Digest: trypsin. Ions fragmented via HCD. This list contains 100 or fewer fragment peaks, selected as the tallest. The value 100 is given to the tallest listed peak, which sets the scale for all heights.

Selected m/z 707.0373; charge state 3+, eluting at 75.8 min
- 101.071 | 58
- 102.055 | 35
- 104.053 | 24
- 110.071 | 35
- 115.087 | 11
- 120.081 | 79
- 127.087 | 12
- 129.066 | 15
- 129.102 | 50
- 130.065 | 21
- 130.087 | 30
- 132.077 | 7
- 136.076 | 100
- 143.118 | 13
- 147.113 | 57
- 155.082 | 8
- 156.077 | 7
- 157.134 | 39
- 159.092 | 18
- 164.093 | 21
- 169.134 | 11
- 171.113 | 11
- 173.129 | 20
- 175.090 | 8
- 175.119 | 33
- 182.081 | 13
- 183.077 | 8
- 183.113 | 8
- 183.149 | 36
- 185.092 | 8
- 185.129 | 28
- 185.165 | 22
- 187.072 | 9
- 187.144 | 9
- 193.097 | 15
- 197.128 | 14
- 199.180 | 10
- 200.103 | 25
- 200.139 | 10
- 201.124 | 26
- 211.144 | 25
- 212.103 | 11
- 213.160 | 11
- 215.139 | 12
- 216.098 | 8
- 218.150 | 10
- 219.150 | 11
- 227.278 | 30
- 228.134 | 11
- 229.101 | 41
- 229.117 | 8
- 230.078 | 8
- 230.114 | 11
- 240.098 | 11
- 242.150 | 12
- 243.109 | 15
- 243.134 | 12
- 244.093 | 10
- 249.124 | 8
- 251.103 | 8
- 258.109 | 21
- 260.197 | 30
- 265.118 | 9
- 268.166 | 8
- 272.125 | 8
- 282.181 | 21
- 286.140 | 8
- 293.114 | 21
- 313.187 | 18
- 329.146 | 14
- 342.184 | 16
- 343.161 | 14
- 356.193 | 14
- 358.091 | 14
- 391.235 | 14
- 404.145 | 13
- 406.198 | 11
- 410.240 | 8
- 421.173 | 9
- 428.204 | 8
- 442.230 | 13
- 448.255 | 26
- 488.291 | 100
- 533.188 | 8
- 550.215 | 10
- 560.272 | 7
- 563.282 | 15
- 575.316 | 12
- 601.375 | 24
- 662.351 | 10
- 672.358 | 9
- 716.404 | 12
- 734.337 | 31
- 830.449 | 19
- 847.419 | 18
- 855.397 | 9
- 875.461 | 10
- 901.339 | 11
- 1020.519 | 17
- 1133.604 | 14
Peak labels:
immonium Q	101.07
immonium M	104.05
immonium F	120.08
y1-H2O	129.10
y1-NH3	130.09
y1	147.11
b2	243.11
b3	356.19
y3	391.24
y4	448.26
y5	563.28
y6	662.35
b8-H2O	855.40
y9	1020.52
y10	1133.60
Assignment: NQLTSNQSILMNLVDGPFK
ID confidence: 0.99
Also possible: none
Mods: none
Formula: C92H151N25O30S
Explained intensity: 23%
Cleavages seen: 9 of 18
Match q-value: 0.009
Neutral mass: 2118.090 Da
Order taken from the database: N1-Q2, T4-I9, M11-L13, P17-F18